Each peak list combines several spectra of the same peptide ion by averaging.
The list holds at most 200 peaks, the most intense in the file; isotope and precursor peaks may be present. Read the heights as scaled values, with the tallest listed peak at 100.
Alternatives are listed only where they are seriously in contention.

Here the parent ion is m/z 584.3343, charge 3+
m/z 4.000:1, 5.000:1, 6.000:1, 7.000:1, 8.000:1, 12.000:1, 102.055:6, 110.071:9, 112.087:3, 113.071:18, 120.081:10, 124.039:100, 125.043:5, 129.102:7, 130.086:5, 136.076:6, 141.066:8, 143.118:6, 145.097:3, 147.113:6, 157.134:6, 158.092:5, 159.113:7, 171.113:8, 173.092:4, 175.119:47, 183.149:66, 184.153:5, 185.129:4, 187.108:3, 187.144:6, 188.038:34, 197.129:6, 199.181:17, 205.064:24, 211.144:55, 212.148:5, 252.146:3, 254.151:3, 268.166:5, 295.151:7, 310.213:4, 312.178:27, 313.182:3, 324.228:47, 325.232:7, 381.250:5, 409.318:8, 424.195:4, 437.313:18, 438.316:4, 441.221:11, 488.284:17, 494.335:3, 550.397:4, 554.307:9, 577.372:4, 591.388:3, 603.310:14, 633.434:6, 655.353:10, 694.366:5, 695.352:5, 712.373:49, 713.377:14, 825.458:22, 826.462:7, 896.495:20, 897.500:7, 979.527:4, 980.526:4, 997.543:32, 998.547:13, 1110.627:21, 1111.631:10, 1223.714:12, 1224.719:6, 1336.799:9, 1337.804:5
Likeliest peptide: GM[Oxidation]PILLLTALGTIEHR (99%)
Mods: oxidation on M2
Elemental formula: C78H135N21O22S
Calculated mass: 1749.9811 Da
Backbone bonds with an ion: 13 of 15
Protein: Transcriptional regulatory protein CusR (cusR, P0ACZ8)
Residues: 72-87
Protein's organism: Escherichia coli
Residues the ladder does not order: G1-M2, P3-I4
Fragment matches: 175.12 [y_1], 312.18 [y_2], 441.22 [y_3], 554.31 [y_4], 655.35 [y_5], 712.37 [y_6], 825.46 [y_7], 896.50 [y_8], 997.54 [y_9], 1110.63 [y_10], 1223.71 [y_11], 1336.80 [y_12], 205.06 [b_2], 158.09 [y_1-NH3], 295.15 [y_2-NH3], 424.20 [y_3-NH3], 694.37 [y_6-H2O], 695.35 [y_6-NH3], 979.53 [y_9-H2O], 141.07 [b_2-CH4SO], 577.37 [b_6-CH4SO], 324.23 [int PIL], 437.31 [int PILL], 550.40 [int PILLL], 102.06 [E immonium], 110.07 [H immonium], 112.09 [R-NH3 immonium], 313.18 [y_2 13C], 325.23 [int PIL 13C], 438.32 [int PILL 13C], 713.38 [y_6 13C], 826.46 [y_7 13C], 897.50 [y_8 13C], 980.53 [y_9-H2O 13C], 998.55 [y_9 13C], 1111.63 [y_10 13C], 1224.72 [y_11 13C], 1337.80 [y_12 13C]

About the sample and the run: The material is from Escherichia coli. MS2 fragmentation method: HCD.